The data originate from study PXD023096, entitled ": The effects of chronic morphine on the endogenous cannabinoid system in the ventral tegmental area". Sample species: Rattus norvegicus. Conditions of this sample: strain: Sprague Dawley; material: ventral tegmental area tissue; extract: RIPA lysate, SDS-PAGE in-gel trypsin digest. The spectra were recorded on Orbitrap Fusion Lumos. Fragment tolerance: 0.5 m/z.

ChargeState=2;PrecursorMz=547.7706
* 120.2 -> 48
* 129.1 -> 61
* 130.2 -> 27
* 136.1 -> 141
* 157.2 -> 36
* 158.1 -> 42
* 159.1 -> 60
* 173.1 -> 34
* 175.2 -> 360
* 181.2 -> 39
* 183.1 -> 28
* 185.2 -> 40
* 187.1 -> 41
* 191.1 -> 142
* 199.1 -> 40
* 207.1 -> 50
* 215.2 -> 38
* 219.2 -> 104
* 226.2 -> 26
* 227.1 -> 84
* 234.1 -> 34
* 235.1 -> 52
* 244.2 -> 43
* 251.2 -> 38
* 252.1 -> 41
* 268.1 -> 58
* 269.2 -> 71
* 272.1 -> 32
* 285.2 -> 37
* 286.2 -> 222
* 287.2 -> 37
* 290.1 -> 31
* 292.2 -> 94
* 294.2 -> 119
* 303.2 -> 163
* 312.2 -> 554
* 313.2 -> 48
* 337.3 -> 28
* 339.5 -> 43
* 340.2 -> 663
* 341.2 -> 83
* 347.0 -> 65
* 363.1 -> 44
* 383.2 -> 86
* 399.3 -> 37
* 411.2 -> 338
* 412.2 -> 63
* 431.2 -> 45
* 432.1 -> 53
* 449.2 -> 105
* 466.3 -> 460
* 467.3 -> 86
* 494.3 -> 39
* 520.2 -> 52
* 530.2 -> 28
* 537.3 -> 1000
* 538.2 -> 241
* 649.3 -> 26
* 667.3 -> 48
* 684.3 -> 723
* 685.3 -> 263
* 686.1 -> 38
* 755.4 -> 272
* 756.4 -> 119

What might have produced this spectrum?
[-17.0265]-QDIAFAYQR (prob. 99%)

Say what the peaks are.
537.3 y4; 684.3 y5; 340.2 b3; 312.2 a3; 466.3 y3; 175.2 y1; 411.2 b4; 755.4 y6; 685.3 y5 M+1; 538.2 y4 M+1; 286.2 y2-17; 303.2 y2; 136.1 imm. Y; 756.4 y6 M+1; 449.2 y3-17; 467.3 y3 M+1; 383.2 a4; 227.1 b2; 412.2 b4 M+1; 667.3 y5-17; 120.2 imm. F; 158.1 y1-17; 199.1 a2; 285.2 y2-18; 157.2 y1-18; 530.2 a5